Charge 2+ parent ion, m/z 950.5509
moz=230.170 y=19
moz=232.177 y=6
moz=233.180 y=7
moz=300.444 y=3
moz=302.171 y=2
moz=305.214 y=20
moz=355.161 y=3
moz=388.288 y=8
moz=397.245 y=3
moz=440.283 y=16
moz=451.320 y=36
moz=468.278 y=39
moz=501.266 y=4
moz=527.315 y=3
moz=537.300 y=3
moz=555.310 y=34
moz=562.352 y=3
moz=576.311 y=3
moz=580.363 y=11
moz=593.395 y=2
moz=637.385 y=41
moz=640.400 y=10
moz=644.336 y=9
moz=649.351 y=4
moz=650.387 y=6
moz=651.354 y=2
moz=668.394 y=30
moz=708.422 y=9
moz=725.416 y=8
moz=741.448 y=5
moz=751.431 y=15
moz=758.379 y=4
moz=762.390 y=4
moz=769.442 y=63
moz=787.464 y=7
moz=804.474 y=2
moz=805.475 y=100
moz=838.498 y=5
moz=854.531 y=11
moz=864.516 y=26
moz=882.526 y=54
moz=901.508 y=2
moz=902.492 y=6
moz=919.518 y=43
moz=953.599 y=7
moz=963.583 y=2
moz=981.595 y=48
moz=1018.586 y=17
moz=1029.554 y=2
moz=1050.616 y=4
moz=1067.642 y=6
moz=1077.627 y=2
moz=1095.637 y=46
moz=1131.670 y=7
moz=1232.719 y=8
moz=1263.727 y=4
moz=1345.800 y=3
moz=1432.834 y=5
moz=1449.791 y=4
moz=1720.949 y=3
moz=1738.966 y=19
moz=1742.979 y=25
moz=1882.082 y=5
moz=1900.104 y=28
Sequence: [+304.2071]-YSLTLVNPAGEK[+304.2071]
Conf.: 0.99
Mods: a TMTpro tag on the N-terminus and a TMTpro tag on K12
Precursor error: -4.7 ppm
Explained intensity: 84%
Source protein: Titin (TTN, Q8WZ42)
Location: 19603-19614
Fragment annotation: 302.171 is int SLT, 305.214 is whole tag, 355.161 is int PAGE, 440.283 is a1, 451.320 is y1, 468.278 is b1, 527.315 is a2, 537.300 is b2-H2O, 555.310 is b2, 562.352 is y2-H2O, 580.363 is y2, 637.385 is y3, 640.400 is a3, 650.387 is b3-H2O, 668.394 is b3, 708.422 is y4, 741.448 is a4, 751.431 is b4-H2O, 769.442 is b4, 787.464 is y5-H2O, 805.475 is y5, 854.531 is a5, 864.516 is b5-H2O, 882.526 is b5, 901.508 is y6-H2O, 902.492 is y6-NH3, 919.518 is y6, 953.599 is a6, 963.583 is b6-H2O, 981.595 is b6, 1018.586 is y7, 1067.642 is a7, 1077.627 is b7-H2O, 1095.637 is b7, 1131.670 is y8, 1232.719 is y9, 1263.727 is b9, 1345.800 is y10, 1432.834 is y11, 1449.791 is b11, 1900.104 is precursor

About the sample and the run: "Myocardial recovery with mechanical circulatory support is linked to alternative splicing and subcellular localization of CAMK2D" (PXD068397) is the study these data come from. Source species: Homo sapiens. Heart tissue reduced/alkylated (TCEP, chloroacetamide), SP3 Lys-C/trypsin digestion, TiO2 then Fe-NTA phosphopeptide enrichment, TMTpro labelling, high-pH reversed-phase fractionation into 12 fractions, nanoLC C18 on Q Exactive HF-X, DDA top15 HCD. The protein sample was treated with trypsin for digestion. The spectra were recorded on Q Exactive HF-X. The peak lists were processed by MaxQuant, which moves fragments of known charge to their 1+ m/z.